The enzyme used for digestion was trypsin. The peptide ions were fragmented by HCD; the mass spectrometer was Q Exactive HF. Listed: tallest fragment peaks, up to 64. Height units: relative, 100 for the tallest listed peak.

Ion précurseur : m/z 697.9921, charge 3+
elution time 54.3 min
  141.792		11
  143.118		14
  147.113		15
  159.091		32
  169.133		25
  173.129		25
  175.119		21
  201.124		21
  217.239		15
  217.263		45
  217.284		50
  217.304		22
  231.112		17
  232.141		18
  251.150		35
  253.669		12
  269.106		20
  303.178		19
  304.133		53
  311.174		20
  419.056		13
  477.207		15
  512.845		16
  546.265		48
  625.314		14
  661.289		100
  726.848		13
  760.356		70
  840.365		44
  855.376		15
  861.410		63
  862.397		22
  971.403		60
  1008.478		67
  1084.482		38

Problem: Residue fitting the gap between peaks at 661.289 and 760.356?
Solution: Observed difference: 99.067. Matching residue: valine (V). Residue mass: 99.068.

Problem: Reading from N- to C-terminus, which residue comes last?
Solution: R (arginine).

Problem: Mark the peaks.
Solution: y1 at 175.119, y2 at 232.141, y3 at 303.178, y5 at 546.265, y6 at 661.289, y7 at 760.356, y8 at 861.410, y9 at 1008.478, b2 at 269.106, b8 at 840.365, b9 at 971.403, b10 at 1084.482, b9-H2O²⁺ at 477.207, int TV-CO at 173.129, int TV at 201.124

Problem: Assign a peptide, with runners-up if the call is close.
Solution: MHSPQTSAMLFTVDNEAGR [confident]